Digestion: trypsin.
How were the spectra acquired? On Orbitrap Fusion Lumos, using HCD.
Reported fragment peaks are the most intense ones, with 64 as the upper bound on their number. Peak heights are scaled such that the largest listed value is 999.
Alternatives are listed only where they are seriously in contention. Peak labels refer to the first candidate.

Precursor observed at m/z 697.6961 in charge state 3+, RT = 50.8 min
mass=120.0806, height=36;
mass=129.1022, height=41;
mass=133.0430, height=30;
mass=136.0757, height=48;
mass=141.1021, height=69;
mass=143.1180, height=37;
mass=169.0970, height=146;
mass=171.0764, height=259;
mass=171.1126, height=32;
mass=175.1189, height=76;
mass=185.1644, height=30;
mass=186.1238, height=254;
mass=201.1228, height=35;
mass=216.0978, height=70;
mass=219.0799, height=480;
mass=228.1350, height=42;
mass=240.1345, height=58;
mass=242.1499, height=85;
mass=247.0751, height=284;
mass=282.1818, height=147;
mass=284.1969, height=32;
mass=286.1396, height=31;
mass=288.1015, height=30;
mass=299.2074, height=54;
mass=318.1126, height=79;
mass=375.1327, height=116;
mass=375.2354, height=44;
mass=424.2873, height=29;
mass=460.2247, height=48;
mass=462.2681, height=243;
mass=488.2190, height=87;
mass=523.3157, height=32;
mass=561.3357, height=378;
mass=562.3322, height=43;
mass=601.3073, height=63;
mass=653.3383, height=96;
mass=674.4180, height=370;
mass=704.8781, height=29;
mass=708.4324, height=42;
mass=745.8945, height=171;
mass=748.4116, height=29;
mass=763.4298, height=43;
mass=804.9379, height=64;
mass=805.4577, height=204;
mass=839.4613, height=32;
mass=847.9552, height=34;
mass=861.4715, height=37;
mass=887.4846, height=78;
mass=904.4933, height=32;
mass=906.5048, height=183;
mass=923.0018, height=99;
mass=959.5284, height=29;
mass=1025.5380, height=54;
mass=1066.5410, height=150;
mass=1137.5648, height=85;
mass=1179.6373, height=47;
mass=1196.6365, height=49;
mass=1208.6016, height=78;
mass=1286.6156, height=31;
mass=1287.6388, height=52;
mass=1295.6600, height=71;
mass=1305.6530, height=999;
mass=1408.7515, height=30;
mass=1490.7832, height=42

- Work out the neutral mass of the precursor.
  2090.066 Da, obtained as 3 × (m/z − 1.00728).

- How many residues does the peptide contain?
  19 residues long.

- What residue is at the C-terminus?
  Arginine (R).

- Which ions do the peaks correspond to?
  - y1+, 175.12
- y3+, 375.24
- y4+, 462.27
- y5+, 561.34
- y6+, 674.42
- y7+, 805.46
- y8+, 906.50
- y9+, 1066.54
- y10+, 1137.56
- y11+, 1208.60
- y12+, 1305.65
- y12++, 653.34
- y13+, 1490.78
- y13++, 745.89
- y16++, 887.48
- y17++, 923.00
- b2+, 247.08
- b3+, 318.11
- b4+, 375.13
- b5+, 488.22
- b6+, 601.31
- b10+, 1025.54
- b12+, 1286.62
- y12-H2O+, 1287.64
- a2+, 219.08
- a5+, 460.22
- internal PA-CO, 141.10
- internal GL-CO, 143.12
- internal PA, 169.10
- internal GL, 171.11
- internal SL, 201.12
- internal PAA, 240.13
- internal AGL, 242.15
- internal GLL, 284.20
- internal LK(+57.02), 299.21
- imm. C(cam), 133.04

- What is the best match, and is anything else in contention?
  DMAGLLK(+57.02)PAAC(+57.02)TMLVSSLR (90%)

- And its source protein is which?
  Pyruvate carboxylase, mitochondrial (Pc, Q05920), residues 742 to 760 (shared; other genes: 1).

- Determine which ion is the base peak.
  m/z 1305.6530 is due to y12+, that is, the last 12 residues (PAACTMLVSSLR), charge 1+.